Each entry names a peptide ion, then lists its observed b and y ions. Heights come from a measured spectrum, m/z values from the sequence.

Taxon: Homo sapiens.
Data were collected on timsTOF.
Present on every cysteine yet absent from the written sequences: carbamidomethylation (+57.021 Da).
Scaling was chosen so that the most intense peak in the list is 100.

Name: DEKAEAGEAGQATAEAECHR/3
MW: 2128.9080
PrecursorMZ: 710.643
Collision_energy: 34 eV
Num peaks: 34
415.680 79 b8++
436.688 40 y7++
444.209 47 b4+
451.199 83 b9++
472.209 82 y3+
487.211 24 y8++
522.730 62 y9++
543.739 46 b11++
573.251 22 b5+
579.257 74 b12++
601.251 70 y4+
615.270 100 y11++
629.781 79 b13++
644.289 44 b6+
650.789 56 y12++
665.299 56 b14++
672.288 80 y5+
701.310 37 b7+
715.310 74 y13++
743.821 86 y14++
765.339 51 b16++
779.339 79 y15++
801.331 60 y6+
830.353 26 b8+
843.860 63 y16++
872.368 59 y7+
879.379 69 y17++
901.390 44 b9+
958.411 39 b10+
973.416 76 y8+
1044.453 25 y9+
1086.470 24 b11+
1157.507 60 b12+
1229.533 24 y11+

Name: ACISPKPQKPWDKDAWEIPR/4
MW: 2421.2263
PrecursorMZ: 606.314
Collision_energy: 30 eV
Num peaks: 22
232.075 100 b2+
272.172 53 y2+
345.159 87 b3+
350.692 95 y5++
385.256 70 y3+
432.191 41 b4+
507.772 87 y8++
514.298 44 y4+
554.303 60 b10++
700.378 34 y5+
706.852 60 y11++
770.899 59 y12++
771.415 41 y6+
883.455 24 y14++
886.442 62 y7+
947.502 60 y15++
996.029 52 y16++
1010.545 20 b9+
1014.537 55 y8+
1129.564 42 y9+
1315.643 38 y10+
1412.696 32 y11+

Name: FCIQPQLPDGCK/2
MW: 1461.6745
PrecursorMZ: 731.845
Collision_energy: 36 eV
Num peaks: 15
308.106 68 b2+
364.165 42 y3+
421.190 56 b3+
549.249 60 b4+
576.245 85 y5+
646.302 48 b5+
689.329 28 y6+
817.387 53 y7+
887.444 24 b7+
914.440 100 y8+
1042.499 29 y9+
1099.524 28 b9+
1155.583 26 y10+
1156.546 22 b10+
1315.613 22 y11+

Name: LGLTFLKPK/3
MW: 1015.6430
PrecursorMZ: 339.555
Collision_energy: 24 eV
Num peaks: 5
244.166 40 y2+
372.261 46 y3+
485.345 52 y4+
632.413 100 y5+
733.461 43 y6+

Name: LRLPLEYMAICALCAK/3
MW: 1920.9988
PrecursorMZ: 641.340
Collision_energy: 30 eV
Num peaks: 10
443.263 53 b7++
491.265 80 y4+
593.413 70 b5+
722.332 56 y6+
722.456 68 b6+
835.416 39 y7+
885.519 58 b7+
906.454 83 y8+
1016.560 61 b8+
1087.597 100 b9+

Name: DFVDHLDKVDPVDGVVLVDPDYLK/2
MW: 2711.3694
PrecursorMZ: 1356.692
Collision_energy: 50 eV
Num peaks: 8
423.260 78 y3+
477.198 97 b4+
635.340 100 y5+
750.367 84 y6+
962.519 49 y8+
1069.531 95 b9+
1184.558 62 b10+
1217.678 51 y11+